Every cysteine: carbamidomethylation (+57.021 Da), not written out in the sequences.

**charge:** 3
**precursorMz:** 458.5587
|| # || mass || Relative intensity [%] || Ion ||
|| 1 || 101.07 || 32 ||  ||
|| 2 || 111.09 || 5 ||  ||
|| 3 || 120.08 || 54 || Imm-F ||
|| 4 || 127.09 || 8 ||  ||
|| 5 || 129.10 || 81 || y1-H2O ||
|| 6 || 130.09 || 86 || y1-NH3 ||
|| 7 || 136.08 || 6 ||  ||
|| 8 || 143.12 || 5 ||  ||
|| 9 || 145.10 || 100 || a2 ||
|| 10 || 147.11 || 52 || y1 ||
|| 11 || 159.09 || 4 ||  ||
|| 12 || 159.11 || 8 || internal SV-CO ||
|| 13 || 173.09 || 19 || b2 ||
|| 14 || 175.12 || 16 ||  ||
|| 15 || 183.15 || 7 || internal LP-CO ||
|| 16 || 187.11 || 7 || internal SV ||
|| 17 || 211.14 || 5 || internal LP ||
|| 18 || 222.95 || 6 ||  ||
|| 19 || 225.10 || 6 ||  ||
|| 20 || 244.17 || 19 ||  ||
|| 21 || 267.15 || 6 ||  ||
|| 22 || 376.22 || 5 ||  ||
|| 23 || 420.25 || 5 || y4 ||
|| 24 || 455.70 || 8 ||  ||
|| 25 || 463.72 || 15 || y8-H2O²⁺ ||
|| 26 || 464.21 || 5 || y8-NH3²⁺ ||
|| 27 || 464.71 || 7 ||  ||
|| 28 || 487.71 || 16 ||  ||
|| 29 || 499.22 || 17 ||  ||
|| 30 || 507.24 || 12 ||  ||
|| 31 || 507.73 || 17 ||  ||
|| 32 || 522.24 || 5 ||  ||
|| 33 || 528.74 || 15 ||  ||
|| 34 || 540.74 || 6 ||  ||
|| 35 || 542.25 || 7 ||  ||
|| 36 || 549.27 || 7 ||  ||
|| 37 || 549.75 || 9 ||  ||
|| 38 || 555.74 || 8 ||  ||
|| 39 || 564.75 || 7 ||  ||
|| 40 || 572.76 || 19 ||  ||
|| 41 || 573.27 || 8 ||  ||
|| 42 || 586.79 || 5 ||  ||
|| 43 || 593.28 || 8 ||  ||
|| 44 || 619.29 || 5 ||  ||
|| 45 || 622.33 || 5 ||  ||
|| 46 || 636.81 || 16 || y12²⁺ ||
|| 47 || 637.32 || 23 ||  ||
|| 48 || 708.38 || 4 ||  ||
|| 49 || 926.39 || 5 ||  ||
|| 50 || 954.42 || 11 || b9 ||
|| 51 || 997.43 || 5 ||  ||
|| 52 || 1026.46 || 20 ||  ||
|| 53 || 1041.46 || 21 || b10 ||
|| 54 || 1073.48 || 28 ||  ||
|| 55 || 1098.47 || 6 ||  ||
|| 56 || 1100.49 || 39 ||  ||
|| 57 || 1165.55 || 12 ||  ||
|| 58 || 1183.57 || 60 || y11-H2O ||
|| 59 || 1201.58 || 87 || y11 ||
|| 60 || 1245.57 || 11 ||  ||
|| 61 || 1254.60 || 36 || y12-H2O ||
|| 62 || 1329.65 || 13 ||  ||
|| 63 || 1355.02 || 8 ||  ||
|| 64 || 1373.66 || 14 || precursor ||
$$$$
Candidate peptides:
* TASGIFLPESSVK with a calcium ion in place of two protons (+37.947 Da) (unlocalised) | long shot, 25%
Observed mass: 1372.654 Da

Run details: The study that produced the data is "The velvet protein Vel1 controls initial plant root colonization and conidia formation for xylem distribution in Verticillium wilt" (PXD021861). Sample organism: Verticillium dahliae JR2. The study characterises the four velvet proteins of the plant-pathogenic fungus Verticillium dahliae (Vel1, Vel2, Vel3, Vos1) in development, secondary metabolism and tomato infection. For the proteomics part, GFP-tagged velvet proteins were affinity-purified from vegetative mycelium with GFP-Trap beads and compared with free GFP and wild-type controls to find interaction partners. Sample conditions: strain: JR2; material: mycelium; medium: potato dextrose medium; time: 72 h growth; extract: GFP-Trap affinity pull-down. The proteins underwent trypsin digestion. The measurements were made on Q Exactive HF. The software merged each recognised isotope cluster into one peak at charge 1.